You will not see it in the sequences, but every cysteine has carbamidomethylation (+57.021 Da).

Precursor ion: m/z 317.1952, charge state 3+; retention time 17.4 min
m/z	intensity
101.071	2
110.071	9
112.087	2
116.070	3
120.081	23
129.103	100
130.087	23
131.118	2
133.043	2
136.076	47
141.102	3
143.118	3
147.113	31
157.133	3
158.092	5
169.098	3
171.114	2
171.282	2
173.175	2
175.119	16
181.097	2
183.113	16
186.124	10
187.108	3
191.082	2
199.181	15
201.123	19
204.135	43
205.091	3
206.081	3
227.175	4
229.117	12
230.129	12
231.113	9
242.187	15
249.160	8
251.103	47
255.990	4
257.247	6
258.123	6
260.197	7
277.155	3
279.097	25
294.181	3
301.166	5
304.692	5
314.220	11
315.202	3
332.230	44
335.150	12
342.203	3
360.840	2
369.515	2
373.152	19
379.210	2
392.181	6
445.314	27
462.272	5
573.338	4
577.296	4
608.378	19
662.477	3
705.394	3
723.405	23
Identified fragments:
147.113: y1 +K
204.135: y2 +G
332.230: y3 +K
445.314: y4 +L
608.378: y5 +Y
304.692: y5²⁺
723.405: y6 +D
227.175: b2 +LL
342.203: b3 +D
129.103: y1-H2O
130.087: y1-NH3
186.124: y2-H2O
187.108: y2-NH3
314.220: y3-H2O
315.202: y3-NH3
705.394: y6-H2O
199.181: a2
392.181: internal-LDY
462.272: internal-YLKG
136.076: imm Y
Peptide call: LLDYLKGK
Posterior probability: 99%
Precursor error: -0.7 ppm
Bond coverage: 6 of 7
Taxon: Vibrio cholerae
Observed mass: 948.564 Da
Residues the ladder does not order: none

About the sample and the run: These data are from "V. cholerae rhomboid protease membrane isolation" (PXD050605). Derived from Vibrio cholerae O1 biovar El Tor str. N16961. The sample: strain: N16961; material: membrane fraction; fraction: gel band 10. Digestion: trypsin. Acquired on Orbitrap Fusion Lumos.